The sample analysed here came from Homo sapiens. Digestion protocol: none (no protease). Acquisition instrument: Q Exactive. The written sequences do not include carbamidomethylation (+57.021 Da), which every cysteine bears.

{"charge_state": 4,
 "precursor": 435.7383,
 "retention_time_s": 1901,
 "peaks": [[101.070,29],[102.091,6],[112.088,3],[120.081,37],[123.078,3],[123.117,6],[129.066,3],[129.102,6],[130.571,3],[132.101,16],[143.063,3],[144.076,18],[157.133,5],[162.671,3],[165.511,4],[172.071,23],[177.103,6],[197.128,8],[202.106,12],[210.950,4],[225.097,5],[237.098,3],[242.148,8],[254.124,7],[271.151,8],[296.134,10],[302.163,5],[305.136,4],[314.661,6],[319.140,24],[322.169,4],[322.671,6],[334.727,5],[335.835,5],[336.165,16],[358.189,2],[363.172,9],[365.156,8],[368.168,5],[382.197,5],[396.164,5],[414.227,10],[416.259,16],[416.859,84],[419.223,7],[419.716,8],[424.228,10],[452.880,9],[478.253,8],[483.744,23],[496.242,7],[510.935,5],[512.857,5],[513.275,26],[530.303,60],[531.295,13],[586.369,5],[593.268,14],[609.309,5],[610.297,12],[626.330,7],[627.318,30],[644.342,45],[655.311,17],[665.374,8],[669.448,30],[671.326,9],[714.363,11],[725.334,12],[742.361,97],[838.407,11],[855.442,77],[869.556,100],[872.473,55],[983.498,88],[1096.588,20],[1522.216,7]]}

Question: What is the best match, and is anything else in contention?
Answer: NGFKSHALQLNNRQI (0.99)

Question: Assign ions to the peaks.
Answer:
m/z 101.070: imm Q
m/z 112.088: imm R-NH3
m/z 120.081: imm F
m/z 132.101: y1
m/z 144.076: a2
m/z 172.071: b2
m/z 225.097: internal SH
m/z 242.148: y2-H2O
m/z 271.151: internal NR
m/z 296.134: internal SHA
m/z 319.140: b3
m/z 322.671: y5^2
m/z 336.165: b6^2
m/z 363.172: b7-NH3^2
m/z 416.259: y3
m/z 419.223: b8-H2O^2
m/z 419.716: b8-NH3^2
m/z 424.228: internal KSHA
m/z 483.744: b9-NH3^2
m/z 513.275: y4-NH3
m/z 530.303: y4
m/z 627.318: y5-NH3
m/z 644.342: y5
m/z 671.326: b6
m/z 714.363: a7
m/z 725.334: b7-NH3
m/z 742.361: b7
m/z 838.407: b8-NH3
m/z 855.442: b8
m/z 983.498: b9
m/z 1096.588: b10

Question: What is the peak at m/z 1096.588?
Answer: m/z 1096.588 = b10; the first 10 residues (NGFKSHALQL), charge 1+.

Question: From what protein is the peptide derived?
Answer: Complement C4-A (C4A, P0C0L4), residues 1337 to 1351 (shared; other genes: 1).

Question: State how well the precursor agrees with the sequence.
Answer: Theory gives m/z 435.7380; the error is then +0.8 ppm.